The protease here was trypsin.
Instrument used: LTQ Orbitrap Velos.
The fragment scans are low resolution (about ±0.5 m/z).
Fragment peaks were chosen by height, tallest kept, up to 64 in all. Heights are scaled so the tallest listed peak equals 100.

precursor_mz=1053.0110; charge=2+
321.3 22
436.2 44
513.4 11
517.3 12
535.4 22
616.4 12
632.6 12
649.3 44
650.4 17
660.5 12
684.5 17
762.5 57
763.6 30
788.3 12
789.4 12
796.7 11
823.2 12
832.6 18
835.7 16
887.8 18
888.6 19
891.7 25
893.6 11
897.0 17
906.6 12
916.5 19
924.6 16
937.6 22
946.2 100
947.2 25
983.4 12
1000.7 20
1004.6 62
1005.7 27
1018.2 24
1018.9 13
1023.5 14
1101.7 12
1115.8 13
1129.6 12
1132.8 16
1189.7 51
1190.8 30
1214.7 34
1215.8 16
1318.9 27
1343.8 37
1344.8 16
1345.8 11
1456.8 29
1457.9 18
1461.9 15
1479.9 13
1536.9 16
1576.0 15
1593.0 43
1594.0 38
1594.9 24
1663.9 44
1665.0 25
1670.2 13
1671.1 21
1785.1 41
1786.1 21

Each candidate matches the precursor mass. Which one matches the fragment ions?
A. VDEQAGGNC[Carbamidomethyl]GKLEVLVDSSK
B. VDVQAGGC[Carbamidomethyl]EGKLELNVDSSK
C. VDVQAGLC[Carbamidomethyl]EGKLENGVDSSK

B

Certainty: confident, 99%
Marked peaks:
321.3 → y3
436.2 → y4
513.4 → b5
535.4 → y5
649.3 → y6
650.4 → y6 M+1
762.5 → y7
763.6 → y7 M+1
832.6 → y16++
835.7 → b16++
888.6 → a9
891.7 → y8
916.5 → b9
946.2 → y18++
1004.6 → y9
1005.7 → y9 M+1
1101.7 → b11
1115.8 → y10-NH3
1132.8 → y10
1189.7 → y11
1190.8 → y11 M+1
1214.7 → b12
1215.8 → b12 M+1
1318.9 → y12
1343.8 → b13
1344.8 → b13 M+1
1456.8 → b14
1457.9 → b14 M+1
1461.9 → y13-NH3
1593.0 → y15
1594.0 → y15 M+1
1663.9 → y16
1665.0 → y16 M+1
1670.2 → b16
1785.1 → b17
1786.1 → b17 M+1